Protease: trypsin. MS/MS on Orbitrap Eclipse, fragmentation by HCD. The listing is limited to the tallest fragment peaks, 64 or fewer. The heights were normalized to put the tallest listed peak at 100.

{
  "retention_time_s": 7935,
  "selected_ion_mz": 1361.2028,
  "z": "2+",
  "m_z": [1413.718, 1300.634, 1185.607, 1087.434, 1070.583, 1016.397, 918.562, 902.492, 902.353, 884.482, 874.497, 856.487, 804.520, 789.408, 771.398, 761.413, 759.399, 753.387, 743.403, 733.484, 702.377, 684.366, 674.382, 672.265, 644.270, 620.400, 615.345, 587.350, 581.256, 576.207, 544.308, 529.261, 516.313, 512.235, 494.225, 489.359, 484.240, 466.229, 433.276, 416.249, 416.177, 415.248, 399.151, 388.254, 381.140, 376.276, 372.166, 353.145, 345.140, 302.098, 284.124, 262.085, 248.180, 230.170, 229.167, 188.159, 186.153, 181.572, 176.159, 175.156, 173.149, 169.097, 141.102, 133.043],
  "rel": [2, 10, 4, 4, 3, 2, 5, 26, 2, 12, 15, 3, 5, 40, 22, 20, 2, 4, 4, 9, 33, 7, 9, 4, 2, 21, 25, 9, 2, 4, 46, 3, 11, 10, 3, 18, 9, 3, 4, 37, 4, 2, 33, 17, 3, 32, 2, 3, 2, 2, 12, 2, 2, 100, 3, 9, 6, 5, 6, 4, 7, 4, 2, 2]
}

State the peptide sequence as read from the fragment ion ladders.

The precursor at m/z 1361.2028, charge 2+, has a neutral mass of 2720.391 Da.

y series, read from the C-terminus, starting from water plus a proton (19.018):
y1 376.276: +357.258 = K(+229.16)
y2 489.359: +113.083 = L/I
y3 620.400: +131.041 = M
y4 733.484: +113.084 = L/I
y5 804.520: +71.036 = A
y6 918.562: +114.042 = N
From: last y ion; to: whole peptide (MH+); difference: 1802.84 = residues not identified by this step

The b series is read from the N-terminus and starts from a proton (1.007):
b1 416.249: +415.242 = W with the terminal +229.16
b2 544.308: +128.059 = Q
b3 615.345: +71.037 = A
b4 702.377: +87.032 = S
b5 789.408: +87.031 = S
b6 902.492: +113.084 = L/I
b8 1070.583: +168.091 = possibly A + P
b9 1185.607: +115.024 = D
b10 1300.634: +115.027 = D
b11 1413.718: +113.084 = L/I

Between the cleavages of b 1413.718 and y 918.562, by the precursor mass: 390.13 = residues not identified by this step

These steps get as far as [TMT6plex]-WQASSL(168.091 Da)DDL(390.13 Da)NALMLK[TMT6plex], leaving the gaps open. Read L as L or I.

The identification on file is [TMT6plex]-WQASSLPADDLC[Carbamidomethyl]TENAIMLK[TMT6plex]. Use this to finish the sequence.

168.091: PA, 168.090 by calculation
390.13: C[Carbamidomethyl]TE, 390.121 by calculation
Its calculated mass is 2720.392 Da, and the precursor gives 2720.391.

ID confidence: secure, 99%
Peak assignments:
* 230.170 = intact tag
* 544.308 = b2
* 789.408 = b5
* 416.249 = b1
* 702.377 = b4
* 399.151 = internal PADD
* 376.276 = y1
* 902.492 = b6
* 615.345 = b3
* 771.398 = b5-18
* 620.400 = y3
* 761.413 = a5
* 489.359 = y2
* 388.254 = a1
* 874.497 = a6
* 284.124 = internal PAD
* 884.482 = b6-18
* 516.313 = a2
* 512.235 = internal PADDL
* 1300.634 = b10
* 674.382 = a4
* 587.350 = a3
* 733.484 = y4
* 684.366 = b4-18
* 804.520 = y5
* 918.562 = y6
* 672.265 = internal PADDLC[Carbamidomethyl]
* 169.097 = internal PA
* 1185.607 = b9
* 416.177 = internal TENA
* 1070.583 = b8
* 345.140 = internal TEN
* 141.102 = internal PA-28
* 1413.718 = b11
* 302.098 = internal ADD
* 262.085 = internal C[Carbamidomethyl]T
* 133.043 = immonium C(cam)